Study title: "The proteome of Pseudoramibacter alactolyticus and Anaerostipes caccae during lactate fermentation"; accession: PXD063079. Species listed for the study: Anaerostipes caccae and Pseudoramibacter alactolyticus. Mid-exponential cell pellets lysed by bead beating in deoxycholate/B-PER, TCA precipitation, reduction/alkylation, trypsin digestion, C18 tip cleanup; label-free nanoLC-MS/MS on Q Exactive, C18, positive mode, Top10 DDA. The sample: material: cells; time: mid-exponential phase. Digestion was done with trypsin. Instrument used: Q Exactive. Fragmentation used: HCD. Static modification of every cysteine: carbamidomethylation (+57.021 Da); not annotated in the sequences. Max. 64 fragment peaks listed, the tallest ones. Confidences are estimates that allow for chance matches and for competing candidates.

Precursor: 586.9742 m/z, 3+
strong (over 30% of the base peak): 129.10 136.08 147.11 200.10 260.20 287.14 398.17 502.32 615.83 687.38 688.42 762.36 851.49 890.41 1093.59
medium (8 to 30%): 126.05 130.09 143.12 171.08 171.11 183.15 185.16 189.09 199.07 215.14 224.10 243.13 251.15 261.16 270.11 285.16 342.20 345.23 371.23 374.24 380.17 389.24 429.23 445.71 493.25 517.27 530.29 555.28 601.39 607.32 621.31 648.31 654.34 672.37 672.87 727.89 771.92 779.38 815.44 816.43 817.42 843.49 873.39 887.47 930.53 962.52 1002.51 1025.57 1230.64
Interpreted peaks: [(147.11, "y1"), (260.20, "y2"), (389.24, "y3"), (502.32, "y4"), (601.39, "y5"), (688.42, "y6"), (851.49, "y7"), (1093.59, "y9"), (1230.64, "y10"), (615.83, "y10²⁺"), (672.37, "y11²⁺"), (771.92, "y13²⁺"), (815.44, "y14²⁺"), (129.10, "y1-H2O"), (130.09, "y1-NH3"), (371.23, "y3-H2O"), (962.52, "y8-NH3"), (607.32, "y10-NH3²⁺"), (727.89, "y12-NH3²⁺"), (199.07, "b2-H2O"), (270.11, "b3-H2O"), (398.17, "b4-H2O"), (648.31, "b6-H2O"), (762.36, "b7-H2O"), (890.41, "b8-H2O"), (445.71, "b8-H2O²⁺"), (189.09, "a2"), (200.10, "internal-AQ"), (215.14, "internal-LE-CO"), (243.13, "internal-LE"), (251.15, "internal-IH"), (287.14, "internal-SAQ"), (342.20, "internal-VLE"), (380.17, "internal-HNQ"), (429.23, "internal-SVLE"), (493.25, "internal-QIHN"), (136.08, "Y immonium"), (672.87, "y11²⁺ isotope")]
First choice: ESAQIHNQYSVLELK (99%)
Elemental formula: C77H123N21O26; Theoretical neutral mass: 1757.8948 Da; Precursor mass error: +3.4 ppm; Explained intensity: 69%; Protein match: Oxidoreductase, NAD-binding domain protein (ANACAC_01619, B0MDH6); Precursor neutral mass: 1757.901 Da; Stretches of unproven order: A3-Q4, N7-Q8